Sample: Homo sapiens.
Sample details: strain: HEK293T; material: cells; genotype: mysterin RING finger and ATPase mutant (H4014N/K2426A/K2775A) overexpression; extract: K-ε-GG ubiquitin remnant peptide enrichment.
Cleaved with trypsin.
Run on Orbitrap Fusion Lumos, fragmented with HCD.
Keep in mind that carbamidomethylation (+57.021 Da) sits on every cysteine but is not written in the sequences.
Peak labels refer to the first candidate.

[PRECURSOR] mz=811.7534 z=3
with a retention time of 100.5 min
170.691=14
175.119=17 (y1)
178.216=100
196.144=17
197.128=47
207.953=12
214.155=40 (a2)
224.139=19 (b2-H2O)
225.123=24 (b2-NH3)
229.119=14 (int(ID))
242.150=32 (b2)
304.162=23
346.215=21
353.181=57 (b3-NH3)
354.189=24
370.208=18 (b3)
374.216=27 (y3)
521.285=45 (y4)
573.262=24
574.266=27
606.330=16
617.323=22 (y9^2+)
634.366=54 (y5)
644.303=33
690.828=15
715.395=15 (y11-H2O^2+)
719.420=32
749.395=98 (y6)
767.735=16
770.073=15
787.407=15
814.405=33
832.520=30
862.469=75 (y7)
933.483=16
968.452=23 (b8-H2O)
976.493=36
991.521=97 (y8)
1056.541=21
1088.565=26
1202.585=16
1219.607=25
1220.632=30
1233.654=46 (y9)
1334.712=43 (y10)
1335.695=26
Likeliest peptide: QLQIDIDCLTK[GG]EIDLFQAR
Certainty: confident, 99%
Runners-up: none close
Chemical formula: C105H173N29O35S
Calculated monoisotopic mass: 2432.2370 Da
Precursor mass error: +0.6 ppm
Protein: TGF-beta-activated kinase 1 and MAP3K7-binding protein 2 (TAB2, Q9NYJ8)
Species: Homo sapiens
Measured neutral mass: 2432.238 Da